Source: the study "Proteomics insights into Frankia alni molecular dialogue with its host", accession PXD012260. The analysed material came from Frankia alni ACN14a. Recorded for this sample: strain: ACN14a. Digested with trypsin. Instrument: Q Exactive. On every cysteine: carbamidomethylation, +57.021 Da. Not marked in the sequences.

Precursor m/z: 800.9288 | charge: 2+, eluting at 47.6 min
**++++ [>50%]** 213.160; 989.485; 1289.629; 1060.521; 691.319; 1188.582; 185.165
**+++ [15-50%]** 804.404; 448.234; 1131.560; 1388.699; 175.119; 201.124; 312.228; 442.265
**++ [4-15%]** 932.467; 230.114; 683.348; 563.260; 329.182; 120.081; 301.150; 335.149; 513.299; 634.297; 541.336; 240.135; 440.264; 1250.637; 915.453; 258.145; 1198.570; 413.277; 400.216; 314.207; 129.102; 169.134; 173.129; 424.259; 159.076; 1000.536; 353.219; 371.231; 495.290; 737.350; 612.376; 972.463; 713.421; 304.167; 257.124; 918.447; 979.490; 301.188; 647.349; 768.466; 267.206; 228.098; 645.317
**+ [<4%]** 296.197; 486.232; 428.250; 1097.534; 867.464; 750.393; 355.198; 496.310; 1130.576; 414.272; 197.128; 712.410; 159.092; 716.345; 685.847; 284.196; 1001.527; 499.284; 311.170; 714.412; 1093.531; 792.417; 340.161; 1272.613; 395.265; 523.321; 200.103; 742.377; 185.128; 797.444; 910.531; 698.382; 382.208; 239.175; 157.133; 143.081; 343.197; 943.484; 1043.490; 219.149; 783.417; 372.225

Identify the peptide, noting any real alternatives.
VLVTGAAGQLGADLCR 0.99

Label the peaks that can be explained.
- 175.119: y1 +R
- 335.149: y2 +C
- 448.234: y3 +L
- 563.260: y4 +D
- 634.297: y5 +A
- 691.319: y6 +G
- 804.404: y7 +L
- 932.467: y8 +Q
- 989.485: y9 +G
- 1060.521: y10 +A
- 1131.560: y11 +A
- 1188.582: y12 +G
- 1289.629: y13 +T
- 645.317: y13++
- 1388.699: y14 +V
- 213.160: b2 +VL
- 312.228: b3 +V
- 413.277: b4 +T
- 541.336: b6 +GA
- 612.376: b7 +A
- 910.531: b10 +GQL
- 972.463: y9-NH3
- 1043.490: y10-NH3
- 685.847: y14-H2O++
- 395.265: b4-H2O
- 523.321: b6-H2O
- 185.165: a2
- 792.417: p-NH3++
- 143.081: internal AA
- 159.076: internal TG
- 173.129: internal VT-CO
- 200.103: internal GAA
- 201.124: internal VT
- 230.114: internal TGA
- 240.135: internal VTG-H2O
- 257.124: internal AGQ
- 258.145: internal VTG
- 296.197: internal LVT-H2O
- 301.150: internal TGAA
- 314.207: internal LVT
- 329.182: internal VTGA
- 371.231: internal LVTG

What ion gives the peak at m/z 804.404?
The peak at m/z 804.404 is assigned to y7, which represents the last 7 residues (LGADLCR), charge 1+.